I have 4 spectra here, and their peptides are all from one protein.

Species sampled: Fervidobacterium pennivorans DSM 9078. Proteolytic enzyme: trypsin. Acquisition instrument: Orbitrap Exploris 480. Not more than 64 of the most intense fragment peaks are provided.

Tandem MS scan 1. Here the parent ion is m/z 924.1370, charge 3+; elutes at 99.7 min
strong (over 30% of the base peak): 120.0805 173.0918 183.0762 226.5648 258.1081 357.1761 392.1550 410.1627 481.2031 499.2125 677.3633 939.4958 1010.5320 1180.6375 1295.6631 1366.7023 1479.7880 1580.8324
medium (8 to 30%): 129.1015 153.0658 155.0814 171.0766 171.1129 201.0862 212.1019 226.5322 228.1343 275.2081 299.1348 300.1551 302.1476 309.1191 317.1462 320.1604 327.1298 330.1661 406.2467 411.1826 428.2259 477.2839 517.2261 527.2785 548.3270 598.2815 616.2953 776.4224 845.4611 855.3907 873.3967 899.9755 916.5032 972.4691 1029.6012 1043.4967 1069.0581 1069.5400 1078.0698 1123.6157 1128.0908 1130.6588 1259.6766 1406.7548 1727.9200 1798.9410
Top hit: EAGSTAVQEVAFTLADGIAYVEAAMKK [secure, 99%]
Peak labels: {"120.0805": "imm(F)", "129.1015": "y1-H2O", "171.1129": "internal AV", "173.0918": "a2", "183.0762": "b2-H2O", "201.0862": "b2", "228.1343": "internal VQ", "258.1081": "b3", "275.2081": "y2", "300.1551": "internal EVA", "302.1476": "internal AFT-H2O", "317.1462": "internal AGST", "320.1604": "internal AFT", "327.1298": "b4-H2O", "357.1761": "internal VQE", "406.2467": "y3", "477.2839": "y4", "499.2125": "b6-H2O", "517.2261": "b6", "548.3270": "y5", "598.2815": "b7-H2O", "616.2953": "b7", "677.3633": "y6", "776.4224": "y7", "855.3907": "b9-H2O", "873.3967": "b9", "899.9755": "y17++", "939.4958": "y8", "972.4691": "b10", "1010.5320": "y9", "1043.4967": "b11", "1069.0581": "y20-H2O++", "1069.5400": "y20-NH3++", "1078.0698": "y20++", "1123.6157": "y10", "1180.6375": "y11", "1295.6631": "y12", "1366.7023": "y13", "1479.7880": "y14", "1580.8324": "y15", "1727.9200": "y16", "1798.9410": "y17"}

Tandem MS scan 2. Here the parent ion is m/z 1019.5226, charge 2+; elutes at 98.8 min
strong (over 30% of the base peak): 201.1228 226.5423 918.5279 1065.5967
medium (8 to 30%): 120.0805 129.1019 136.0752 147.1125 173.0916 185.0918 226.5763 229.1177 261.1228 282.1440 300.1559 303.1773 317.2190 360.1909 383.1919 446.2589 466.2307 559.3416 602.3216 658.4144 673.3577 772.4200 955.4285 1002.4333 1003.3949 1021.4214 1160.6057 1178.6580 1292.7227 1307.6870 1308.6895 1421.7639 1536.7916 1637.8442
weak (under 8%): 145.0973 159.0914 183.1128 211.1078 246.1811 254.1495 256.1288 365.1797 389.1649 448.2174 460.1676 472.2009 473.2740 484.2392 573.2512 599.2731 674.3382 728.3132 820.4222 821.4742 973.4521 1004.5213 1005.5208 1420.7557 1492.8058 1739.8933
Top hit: EVATTDENLFPYVLEAVK [secure, 99%]
Peak labels: {"120.0805": "imm(F)", "129.1019": "y1-H2O", "136.0752": "imm(Y)", "145.0973": "internal AT-CO", "147.1125": "y1", "173.0916": "internal AT", "201.1228": "a2", "211.1078": "b2-H2O", "229.1177": "b2", "246.1811": "y2", "261.1228": "internal PY", "282.1440": "b3-H2O", "300.1559": "b3", "317.2190": "y3", "360.1909": "internal PYV", "383.1919": "b4-H2O", "389.1649": "internal ATTD", "446.2589": "y4", "460.1676": "internal TDEN", "472.2009": "internal DENL", "473.2740": "internal PYVL", "484.2392": "b5-H2O", "559.3416": "y5", "602.3216": "internal PYVLE", "658.4144": "y6", "673.3577": "internal PYVLEA", "728.3132": "b7-H2O", "821.4742": "y7", "918.5279": "y8", "955.4285": "b9-H2O", "973.4521": "b9", "1065.5967": "y9", "1292.7227": "y11", "1421.7639": "y12", "1536.7916": "y13", "1637.8442": "y14"}

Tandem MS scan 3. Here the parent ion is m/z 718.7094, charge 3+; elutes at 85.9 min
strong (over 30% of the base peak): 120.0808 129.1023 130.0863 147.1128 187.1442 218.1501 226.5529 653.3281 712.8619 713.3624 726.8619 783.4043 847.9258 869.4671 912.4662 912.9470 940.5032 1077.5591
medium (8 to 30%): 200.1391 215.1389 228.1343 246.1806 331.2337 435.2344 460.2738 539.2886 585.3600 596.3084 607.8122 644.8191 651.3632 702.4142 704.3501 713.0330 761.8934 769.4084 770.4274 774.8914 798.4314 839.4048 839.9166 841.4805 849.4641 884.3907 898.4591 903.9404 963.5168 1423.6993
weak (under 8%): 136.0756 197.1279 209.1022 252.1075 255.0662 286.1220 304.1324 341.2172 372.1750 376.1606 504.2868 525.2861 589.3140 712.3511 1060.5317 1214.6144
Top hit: RLSFFFAAHNNFLEEIAK [secure, 99%]
Peak labels: {"120.0808": "imm(F)", "129.1023": "y1-H2O", "130.0863": "y1-NH3", "147.1128": "y1", "200.1391": "y2-H2O", "209.1022": "internal AH", "218.1501": "y2", "252.1075": "internal HN", "331.2337": "y3", "372.1750": "internal LEE", "376.1606": "internal NNF", "435.2344": "b7++", "460.2738": "y4", "504.2868": "b4", "539.2886": "b9++", "589.3140": "y5", "596.3084": "b10++", "607.8122": "y10++", "644.8191": "b11-NH3++", "651.3632": "b5", "653.3281": "b11++", "713.0330": "precursor-NH3+++", "726.8619": "b12++", "774.8914": "b13-NH3++", "783.4043": "b13++", "798.4314": "b6", "839.4048": "b14-NH3++", "847.9258": "b14++", "849.4641": "y7", "869.4671": "b7", "903.9404": "b15-NH3++", "940.5032": "b8", "963.5168": "y8", "1060.5317": "b9-NH3", "1077.5591": "b9", "1214.6144": "y10"}

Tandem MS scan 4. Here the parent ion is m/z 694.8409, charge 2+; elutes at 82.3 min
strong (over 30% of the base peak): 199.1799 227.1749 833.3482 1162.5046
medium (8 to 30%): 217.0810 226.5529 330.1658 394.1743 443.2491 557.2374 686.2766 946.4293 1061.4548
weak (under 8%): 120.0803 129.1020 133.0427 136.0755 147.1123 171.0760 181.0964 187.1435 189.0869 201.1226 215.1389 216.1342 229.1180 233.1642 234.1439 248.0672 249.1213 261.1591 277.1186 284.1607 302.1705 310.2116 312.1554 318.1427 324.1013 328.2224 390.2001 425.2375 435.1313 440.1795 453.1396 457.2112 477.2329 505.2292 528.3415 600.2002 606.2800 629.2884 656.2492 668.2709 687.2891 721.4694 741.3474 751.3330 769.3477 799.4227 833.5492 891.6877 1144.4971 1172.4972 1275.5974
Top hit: LITDIFEYC[Carbamidomethyl]SK [secure, 99%]
Peak labels: {"120.0803": "imm(F)", "129.1020": "y1-H2O", "133.0427": "imm(C(cam))", "136.0755": "imm(Y)", "147.1123": "y1", "187.1435": "internal IT-CO", "189.0869": "internal TD-CO", "199.1799": "a2", "201.1226": "internal DI-CO", "215.1389": "internal IT", "216.1342": "y2-H2O", "217.0810": "internal TD", "227.1749": "b2", "229.1180": "internal DI", "233.1642": "internal IF-CO", "234.1439": "y2", "248.0672": "internal C[Carbamidomethyl]S", "249.1213": "internal FE-CO", "261.1591": "internal IF", "277.1186": "internal FE", "310.2116": "b3-H2O", "312.1554": "internal ITD-H2O", "324.1013": "internal YC[Carbamidomethyl]", "328.2224": "b3", "330.1658": "internal ITD", "390.2001": "internal IFE", "394.1743": "y3", "425.2375": "b4-H2O", "435.1313": "internal EYC[Carbamidomethyl]-H2O", "440.1795": "internal FEY", "443.2491": "b4", "453.1396": "internal EYC[Carbamidomethyl]", "477.2329": "internal TDIF", "505.2292": "internal DIFE", "557.2374": "y4", "629.2884": "y10-H2O++", "668.2709": "y5-H2O", "686.2766": "y5", "833.3482": "y6", "946.4293": "y7", "1061.4548": "y8", "1144.4971": "y9-H2O", "1162.5046": "y9", "1275.5974": "y10"}

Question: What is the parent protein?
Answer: methylmalonyl-CoA mutase (Ferpe_2025, H9UEX9).

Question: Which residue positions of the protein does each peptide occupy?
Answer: LITDIFEYCSK (214-224), EAGSTAVQEVAFTLADGIAYVEAAMKK (241-267), RLSFFFAAHNNFLEEIAK (277-294), EVATTDENLFPYVLEAVK (512-529).

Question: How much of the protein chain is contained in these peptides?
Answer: The covered part amounts to 74 of 554 residues (13%).